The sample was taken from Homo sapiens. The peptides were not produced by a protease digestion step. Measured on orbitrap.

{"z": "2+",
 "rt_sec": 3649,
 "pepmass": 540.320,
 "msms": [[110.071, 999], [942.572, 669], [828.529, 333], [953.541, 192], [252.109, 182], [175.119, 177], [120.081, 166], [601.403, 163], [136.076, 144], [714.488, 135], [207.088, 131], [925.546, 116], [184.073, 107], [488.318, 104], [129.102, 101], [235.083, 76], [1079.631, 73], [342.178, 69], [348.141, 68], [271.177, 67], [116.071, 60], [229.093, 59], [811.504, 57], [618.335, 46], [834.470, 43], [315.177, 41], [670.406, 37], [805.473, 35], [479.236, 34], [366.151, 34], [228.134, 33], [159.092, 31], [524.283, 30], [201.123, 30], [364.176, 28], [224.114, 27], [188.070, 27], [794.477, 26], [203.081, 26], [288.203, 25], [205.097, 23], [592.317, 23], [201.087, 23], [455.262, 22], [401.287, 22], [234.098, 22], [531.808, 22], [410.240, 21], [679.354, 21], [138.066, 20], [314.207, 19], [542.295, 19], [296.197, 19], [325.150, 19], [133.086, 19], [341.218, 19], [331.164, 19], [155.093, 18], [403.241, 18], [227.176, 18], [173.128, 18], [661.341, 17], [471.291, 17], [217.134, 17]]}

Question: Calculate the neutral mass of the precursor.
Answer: That works out to 1078.625 Da: (m/z − 1.00728) × 2.

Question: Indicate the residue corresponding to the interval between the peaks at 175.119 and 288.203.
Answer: Taking the difference yields 113.084, in agreement with leucine or isoleucine (L/I), residue mass 113.084.

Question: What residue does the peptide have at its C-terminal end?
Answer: R = arginine.

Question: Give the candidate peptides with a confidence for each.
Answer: HNNLLSILR
Estimated confidence: 99%

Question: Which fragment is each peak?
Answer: 110.071: imm H | 173.128: int. LS-CO | 175.119: y1 | 201.123: int. LS | 224.114: a2 | 227.176: int. LL | 228.134: int. NL | 229.093: int. NN | 234.098: b2-H2O | 235.083: b2-NH3 | 252.109: b2 | 271.177: y2-NH3 | 288.203: y2 | 296.197: int. LLS-H2O | 314.207: int. LLS | 341.218: int. NLL | 342.178: int. NNL | 348.141: b3-H2O | 366.151: b3 | 401.287: y3 | 455.262: int. NNLL | 471.291: y4-NH3 | 479.236: b4 | 488.318: y4 | 531.808: precursor-NH3(2+) | 592.317: b5 | 601.403: y5 | 661.341: b6-H2O | 679.354: b6 | 714.488: y6 | 811.504: y7-NH3 | 828.529: y7 | 925.546: y8-NH3 | 942.572: y8 | 1079.631: precursor

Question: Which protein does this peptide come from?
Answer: Protein phosphatase 3 catalytic subunit alpha (PPP3CA, Q08209), residues 271 to 279.

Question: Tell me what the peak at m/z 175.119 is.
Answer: m/z 175.119 is labelled y1, which refers to the last residue (R), charge 1+.